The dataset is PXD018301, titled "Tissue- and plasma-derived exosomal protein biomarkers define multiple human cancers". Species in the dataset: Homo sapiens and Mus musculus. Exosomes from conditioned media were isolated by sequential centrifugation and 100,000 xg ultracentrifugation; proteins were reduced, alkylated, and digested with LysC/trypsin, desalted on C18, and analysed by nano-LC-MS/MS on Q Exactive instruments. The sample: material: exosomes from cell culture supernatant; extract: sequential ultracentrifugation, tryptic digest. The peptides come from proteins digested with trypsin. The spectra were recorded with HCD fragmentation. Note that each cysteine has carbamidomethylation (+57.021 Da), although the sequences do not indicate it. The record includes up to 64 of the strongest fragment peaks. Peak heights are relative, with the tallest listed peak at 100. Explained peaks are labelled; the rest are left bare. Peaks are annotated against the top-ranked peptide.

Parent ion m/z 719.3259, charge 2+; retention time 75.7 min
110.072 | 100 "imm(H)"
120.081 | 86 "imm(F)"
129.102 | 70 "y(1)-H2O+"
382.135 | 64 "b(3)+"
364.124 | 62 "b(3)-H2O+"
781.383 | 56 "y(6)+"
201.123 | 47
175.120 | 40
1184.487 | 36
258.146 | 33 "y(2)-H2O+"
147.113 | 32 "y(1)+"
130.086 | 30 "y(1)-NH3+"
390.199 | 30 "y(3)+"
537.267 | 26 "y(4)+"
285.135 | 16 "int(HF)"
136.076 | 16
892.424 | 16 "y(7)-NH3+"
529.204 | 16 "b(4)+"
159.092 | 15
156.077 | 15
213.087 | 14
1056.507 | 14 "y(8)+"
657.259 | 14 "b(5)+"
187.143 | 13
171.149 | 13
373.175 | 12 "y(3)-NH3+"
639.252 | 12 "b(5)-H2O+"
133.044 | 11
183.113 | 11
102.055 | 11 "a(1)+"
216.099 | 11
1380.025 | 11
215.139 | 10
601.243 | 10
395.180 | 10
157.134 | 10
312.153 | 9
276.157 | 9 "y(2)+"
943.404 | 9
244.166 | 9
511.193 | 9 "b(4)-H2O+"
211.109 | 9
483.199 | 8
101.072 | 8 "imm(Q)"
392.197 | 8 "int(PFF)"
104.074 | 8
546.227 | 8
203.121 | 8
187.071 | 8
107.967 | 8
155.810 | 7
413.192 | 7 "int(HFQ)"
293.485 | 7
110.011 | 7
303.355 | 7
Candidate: EDHFQPFFNEK
Chance of being right: 0.99
Modified residues: none | Elemental formula: C67H88N16O20 | Theoretical neutral mass: 1436.6361 Da | Mass error: +0.8 ppm | Matched intensity: 65% | Backbone bonds with an ion: 7 of 10 | Protein match: Prothrombin (F2, P00735) | Protein positions: 320-330 | Species: Bos taurus | Observed mass: 1436.637 Da | Residues the ladder does not order: E1-H3, P6-F7